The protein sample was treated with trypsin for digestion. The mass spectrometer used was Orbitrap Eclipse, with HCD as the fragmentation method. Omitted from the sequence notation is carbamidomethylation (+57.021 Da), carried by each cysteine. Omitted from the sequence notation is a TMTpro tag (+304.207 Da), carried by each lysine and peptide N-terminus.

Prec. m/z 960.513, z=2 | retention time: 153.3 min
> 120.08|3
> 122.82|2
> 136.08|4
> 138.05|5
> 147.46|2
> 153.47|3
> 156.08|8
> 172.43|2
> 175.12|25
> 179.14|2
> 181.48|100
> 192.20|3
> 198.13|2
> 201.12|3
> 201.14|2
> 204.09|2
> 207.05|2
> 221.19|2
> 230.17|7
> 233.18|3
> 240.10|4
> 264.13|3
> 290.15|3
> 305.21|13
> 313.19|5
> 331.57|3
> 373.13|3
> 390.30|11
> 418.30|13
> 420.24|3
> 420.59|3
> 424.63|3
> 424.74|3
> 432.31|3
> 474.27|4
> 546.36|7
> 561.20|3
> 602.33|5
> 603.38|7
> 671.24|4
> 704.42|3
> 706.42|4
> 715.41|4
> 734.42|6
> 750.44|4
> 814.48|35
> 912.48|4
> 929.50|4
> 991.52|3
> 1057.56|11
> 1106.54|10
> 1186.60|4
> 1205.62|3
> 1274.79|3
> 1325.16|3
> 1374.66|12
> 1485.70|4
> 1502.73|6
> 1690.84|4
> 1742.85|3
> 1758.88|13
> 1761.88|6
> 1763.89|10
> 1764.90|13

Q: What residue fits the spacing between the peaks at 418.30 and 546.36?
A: Observed difference: 128.06. Matching residue: glutamine (Q). Residue mass: 128.06.

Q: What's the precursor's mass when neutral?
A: 1919.011 Da, found by subtracting 1.00728 from the m/z and multiplying the difference by 2.

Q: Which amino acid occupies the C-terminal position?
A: Arginine, R.

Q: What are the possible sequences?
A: {"LQGMEQDVLQAIDR": "99%"}

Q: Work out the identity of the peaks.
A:
y1+: 175.12
y2+: 290.15
y4+: 474.27
y5+: 602.33
y6+: 715.41
y7+: 814.48
y8+: 929.50
y9+: 1057.56
y10+: 1186.60
y12+: 1374.66
y13+: 1502.73
b1+: 418.30
b2+: 546.36
b3+: 603.38
b4+: 734.42
b6+: 991.52
b7+: 1106.54
b8+: 1205.62
y8-NH3+: 912.48
y13-NH3+: 1485.70
a1+: 390.30
a4+: 706.42
internal-LQA: 313.19
internal-EQD: 373.13
cleaved tag: 305.21